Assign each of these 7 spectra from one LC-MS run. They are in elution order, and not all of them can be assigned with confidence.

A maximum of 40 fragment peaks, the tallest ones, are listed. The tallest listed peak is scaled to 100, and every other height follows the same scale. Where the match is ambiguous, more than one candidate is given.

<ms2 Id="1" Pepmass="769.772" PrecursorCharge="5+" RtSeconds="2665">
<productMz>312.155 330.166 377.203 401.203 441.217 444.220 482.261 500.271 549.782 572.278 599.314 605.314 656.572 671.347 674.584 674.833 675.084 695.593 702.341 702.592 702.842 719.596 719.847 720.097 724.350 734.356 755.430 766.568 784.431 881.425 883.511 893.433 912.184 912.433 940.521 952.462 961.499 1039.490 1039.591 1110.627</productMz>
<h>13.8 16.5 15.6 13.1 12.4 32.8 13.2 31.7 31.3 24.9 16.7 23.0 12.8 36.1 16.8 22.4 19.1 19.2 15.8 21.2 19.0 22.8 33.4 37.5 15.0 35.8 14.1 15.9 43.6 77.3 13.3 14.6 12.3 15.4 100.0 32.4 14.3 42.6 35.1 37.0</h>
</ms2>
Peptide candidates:
#1 TVGDKLEAFHVVGVKPGFNN[+0.9840]HEEN[+0.9840]GQSAFEDITEK (confidence 35%)
#2 TVGDKLEAFHVVGVKPGFN[+0.9840]NHEEN[+0.9840]GQSAFEDITEK (confidence 35%)
#3 TVGDKLEAFHVVGVKPGFN[+0.9840]N[+0.9840]HEENGQSAFEDITEK (confidence 10%)
#4 something else (confidence 20%)
Peaks accounted for, taking the likeliest candidate: 312.155 [int. DIT-H2O] | 330.166 [int. DIT] | 377.203 [y3] | 441.217 [y7²⁺] | 549.782 [b10²⁺] | 599.314 [b11²⁺] | 605.314 [y5] | 734.356 [y6] | 881.425 [y7] | 893.433 [b25³⁺] | 952.462 [y8] | 961.499 [b9] | 1039.490 [y9]

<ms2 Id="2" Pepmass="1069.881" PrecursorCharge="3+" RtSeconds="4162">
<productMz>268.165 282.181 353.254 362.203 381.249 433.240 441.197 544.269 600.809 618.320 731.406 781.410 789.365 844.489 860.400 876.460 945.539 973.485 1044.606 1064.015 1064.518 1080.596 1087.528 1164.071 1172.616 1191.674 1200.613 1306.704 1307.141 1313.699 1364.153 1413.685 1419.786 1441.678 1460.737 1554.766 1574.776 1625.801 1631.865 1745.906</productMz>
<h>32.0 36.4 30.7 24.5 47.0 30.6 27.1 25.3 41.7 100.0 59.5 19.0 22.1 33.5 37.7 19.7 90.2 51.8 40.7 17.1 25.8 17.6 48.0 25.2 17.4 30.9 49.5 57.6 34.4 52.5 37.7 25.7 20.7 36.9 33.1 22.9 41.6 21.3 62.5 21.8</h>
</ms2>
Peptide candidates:
#1 NREQNFALNLLM[+15.9949]NPDIDFVTLLGQAGTGK via the M+2 peak (confidence 98%)
Modified residues: oxidation on M12; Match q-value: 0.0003; Taxon: Cupriavidus necator; Residues whose order the peaks leave open: N1-F6, P14-D15, G23-Q24, G26-K29
Peaks accounted for: 362.203 [y4] | 433.240 [y5] | 441.197 [int. PDID] | 544.269 [b9²⁺] | 600.809 [b10²⁺] | 618.320 [y7] | 731.406 [y8] | 789.365 [b6] | 844.489 [y9] | 860.400 [b7] | 945.539 [y10] | 973.485 [b8] | 1044.606 [y11] | 1087.528 [b9] | 1172.616 [a10] | 1191.674 [y12] | 1200.613 [b10] | 1306.704 [y13] | 1313.699 [b11] | 1419.786 [y14] | 1460.737 [b12] | 1574.776 [b13] | 1631.865 [y16] | 1745.906 [y17]

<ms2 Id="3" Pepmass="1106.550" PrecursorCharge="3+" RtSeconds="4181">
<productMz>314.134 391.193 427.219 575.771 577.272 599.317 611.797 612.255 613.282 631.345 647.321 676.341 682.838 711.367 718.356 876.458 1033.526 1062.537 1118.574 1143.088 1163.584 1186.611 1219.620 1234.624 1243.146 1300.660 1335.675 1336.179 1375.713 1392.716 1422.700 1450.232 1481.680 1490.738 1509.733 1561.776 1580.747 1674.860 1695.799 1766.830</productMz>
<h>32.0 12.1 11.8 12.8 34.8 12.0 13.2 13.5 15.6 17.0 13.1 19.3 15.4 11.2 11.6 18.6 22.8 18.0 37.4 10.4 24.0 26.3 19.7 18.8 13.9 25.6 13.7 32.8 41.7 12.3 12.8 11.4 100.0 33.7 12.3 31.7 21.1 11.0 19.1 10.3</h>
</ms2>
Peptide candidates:
#1 MSPTDLADLSSATLTHLAN[+0.9840]GVTPAGNWTGLFR via the M+2 peak (confidence 90%)
Modified residues: deamidation on N19; Taxon: Cupriavidus necator; Residues whose order the peaks leave open: M1-T4, S11-H16, G20-V21, P23-R32
Peaks accounted for: 314.134 [int. PTD] | 427.219 [int. PTDL] | 613.282 [int. PTDLAD] | 1118.574 [y10] | 1143.088 [y22²⁺] | 1186.611 [y23²⁺] | 1219.620 [y11] | 1234.624 [y24-NH3²⁺] | 1243.146 [y24²⁺] | 1300.660 [y25²⁺] | 1336.179 [y26²⁺] | 1375.713 [y13] | 1392.716 [y27²⁺] | 1450.232 [y28²⁺] | 1490.738 [y14] | 1561.776 [y15] | 1674.860 [y16]

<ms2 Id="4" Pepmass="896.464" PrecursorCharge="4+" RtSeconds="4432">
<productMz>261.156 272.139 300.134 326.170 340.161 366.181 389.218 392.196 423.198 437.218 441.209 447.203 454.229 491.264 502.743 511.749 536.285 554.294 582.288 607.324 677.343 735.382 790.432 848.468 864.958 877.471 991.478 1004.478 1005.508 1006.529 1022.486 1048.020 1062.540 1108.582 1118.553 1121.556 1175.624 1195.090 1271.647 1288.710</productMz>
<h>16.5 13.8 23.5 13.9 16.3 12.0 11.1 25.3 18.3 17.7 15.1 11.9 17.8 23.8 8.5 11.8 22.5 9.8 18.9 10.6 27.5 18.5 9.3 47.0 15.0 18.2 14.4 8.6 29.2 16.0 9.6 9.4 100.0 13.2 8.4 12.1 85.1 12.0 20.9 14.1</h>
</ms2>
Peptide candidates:
#1 FAFAVAQLPYYPEVQGAPQNTIIGGASLWVMGGK via the M+2 peak (confidence 99%)
Modified residues: none; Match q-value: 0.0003; Taxon: Cupriavidus necator; Residues whose order the peaks leave open: F1-F3, P9-Y10, P12-A17, P18-T21, G24-S27, G32-K34
Peaks accounted for: 261.156 [y3] | 326.170 [int. PEV] | 340.161 [int. PQN] | 366.181 [b3] | 389.218 [int. AFAV] | 392.196 [y4] | 437.218 [b4] | 441.209 [int. PQNT] | 454.229 [int. PEVQ] | 491.264 [y5] | 536.285 [b5] | 554.294 [int. PQNTI] | 582.288 [int. PEVQGA] | 607.324 [b6] | 677.343 [y6] | 735.382 [b7] | 790.432 [y7] | 848.468 [b8] | 864.958 [y17²⁺] | 1062.540 [y11] | 1108.582 [b10] | 1175.624 [y12] | 1271.647 [b11] | 1288.710 [y13]

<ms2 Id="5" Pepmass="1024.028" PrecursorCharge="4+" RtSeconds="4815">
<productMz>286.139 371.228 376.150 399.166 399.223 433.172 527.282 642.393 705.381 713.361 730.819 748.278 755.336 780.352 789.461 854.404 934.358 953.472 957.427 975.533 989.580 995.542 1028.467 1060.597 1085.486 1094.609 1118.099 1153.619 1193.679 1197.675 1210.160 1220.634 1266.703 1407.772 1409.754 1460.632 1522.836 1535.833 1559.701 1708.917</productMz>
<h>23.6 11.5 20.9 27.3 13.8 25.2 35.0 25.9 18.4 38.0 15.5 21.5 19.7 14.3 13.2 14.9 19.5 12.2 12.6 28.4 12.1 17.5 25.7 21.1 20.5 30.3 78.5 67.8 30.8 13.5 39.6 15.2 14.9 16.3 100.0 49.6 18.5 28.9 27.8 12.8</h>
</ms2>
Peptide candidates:
#1 VADIGAWDEAGPYDVILAN[+0.9840]AVLQWLPDHASLFPALVSR via the M+2 peak (confidence 90%)
Modified residues: deamidation on N19; Taxon: Cupriavidus necator; Residues whose order the peaks leave open: V1-D3, G5-A6, D8-E9, P12-D14, N19-V21, L22-Q23, P26-D27, H28-A29, S30-L31, P33-R38
Peaks accounted for: 286.139 [b3] | 371.228 [a4] | 376.150 [int. PYD] | 399.223 [b4] | 433.172 [int. GPYD] | 527.282 [b6] | 642.393 [y6] | 705.381 [y13²⁺] | 713.361 [b7] | 789.461 [y7] | 957.427 [b9] | 975.533 [y17²⁺] | 989.580 [y9] | 1028.467 [b10] | 1085.486 [b11] | 1118.099 [y20²⁺] | 1153.619 [y21²⁺] | 1197.675 [y11] | 1210.160 [y22²⁺] | 1266.703 [y23²⁺] | 1409.754 [y13] | 1460.632 [b14] | 1522.836 [y14] | 1559.701 [b15] | 1708.917 [y15]

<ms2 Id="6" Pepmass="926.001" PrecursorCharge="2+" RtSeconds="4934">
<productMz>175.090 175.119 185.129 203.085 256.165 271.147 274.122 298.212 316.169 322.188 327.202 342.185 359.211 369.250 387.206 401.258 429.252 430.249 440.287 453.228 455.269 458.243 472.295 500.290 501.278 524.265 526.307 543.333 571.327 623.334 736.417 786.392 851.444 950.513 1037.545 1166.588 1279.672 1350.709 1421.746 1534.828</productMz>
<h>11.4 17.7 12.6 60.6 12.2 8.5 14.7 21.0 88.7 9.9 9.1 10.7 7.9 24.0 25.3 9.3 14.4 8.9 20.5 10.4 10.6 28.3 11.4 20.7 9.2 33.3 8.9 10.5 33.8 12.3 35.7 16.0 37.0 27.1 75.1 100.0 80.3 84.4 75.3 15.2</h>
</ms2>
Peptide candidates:
#1 MALLAALESVDLVAMFR via the M+1 peak (confidence 99%)
Modified residues: none; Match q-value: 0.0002; Taxon: Cupriavidus necator; Residues whose order the peaks leave open: M1-A2
Peaks accounted for: 175.090 [a2] | 175.119 [y1] | 185.129 [int. AL] | 203.085 [b2] | 256.165 [int. LAA] | 298.212 [int. ALL] | 316.169 [b3] | 322.188 [y2] | 369.250 [int. ALLA] | 401.258 [a4] | 429.252 [b4] | 453.228 [y3] | 472.295 [a5] | 500.290 [b5] | 524.265 [y4] | 543.333 [a6] | 571.327 [b6] | 623.334 [y5] | 736.417 [y6] | 851.444 [y7] | 950.513 [y8] | 1037.545 [y9] | 1166.588 [y10] | 1279.672 [y11] | 1350.709 [y12] | 1421.746 [y13] | 1534.828 [y14]

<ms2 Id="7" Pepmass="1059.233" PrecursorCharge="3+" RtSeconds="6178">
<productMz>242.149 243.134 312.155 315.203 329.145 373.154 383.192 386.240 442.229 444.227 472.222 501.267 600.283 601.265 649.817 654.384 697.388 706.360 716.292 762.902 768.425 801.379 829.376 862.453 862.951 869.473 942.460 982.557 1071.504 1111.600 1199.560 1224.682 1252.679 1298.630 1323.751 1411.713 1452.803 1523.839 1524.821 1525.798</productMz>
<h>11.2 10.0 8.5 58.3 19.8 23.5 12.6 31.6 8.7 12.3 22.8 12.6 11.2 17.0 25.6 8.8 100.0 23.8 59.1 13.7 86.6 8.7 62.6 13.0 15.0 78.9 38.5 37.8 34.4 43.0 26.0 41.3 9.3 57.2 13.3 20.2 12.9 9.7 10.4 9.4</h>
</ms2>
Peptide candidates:
#1 [+26.0157]-MGTGVEDLLEQVLLQAEVLELTAPVDAPAK (confidence 40%)
#2 something else (confidence 60%)
Peaks accounted for: 242.149 [int. LQ] | 243.134 [int. LE] | 312.155 [int. PVD] | 315.203 [y3] | 329.145 [int. QAE] | 373.154 [b4] | 383.192 [int. APVD] | 386.240 [y4] | 442.229 [int. LQAE] | 444.227 [a5] | 472.222 [b5] | 501.267 [y5] | 601.265 [b6] | 697.388 [y7] | 716.292 [b7] | 768.425 [y8] | 801.379 [a8] | 829.376 [b8] | 869.473 [y9] | 942.460 [b9] | 982.557 [y10] | 1071.504 [b10] | 1111.600 [y11] | 1199.560 [b11] | 1224.682 [y12] | 1298.630 [b12] | 1323.751 [y13] | 1411.713 [b13] | 1452.803 [y14] | 1523.839 [y15]

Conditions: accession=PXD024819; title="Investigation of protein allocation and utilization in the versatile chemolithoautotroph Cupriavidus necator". organism=Cupriavidus necator H16. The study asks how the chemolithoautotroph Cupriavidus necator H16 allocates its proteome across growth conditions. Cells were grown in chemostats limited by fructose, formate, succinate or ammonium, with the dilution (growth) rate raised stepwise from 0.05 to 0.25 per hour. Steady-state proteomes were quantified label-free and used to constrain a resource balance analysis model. Recorded for this sample: strain: H16 (DSM 428); genome: GCA_000009285.2; material: whole cells; setting: chemostat steady state; medium: minimal medium, ammonium limitation (fructose carbon source); dilution rate: 0.20 per hour. The digesting enzyme was trypsin. Acquired on Q Exactive HF with HCD.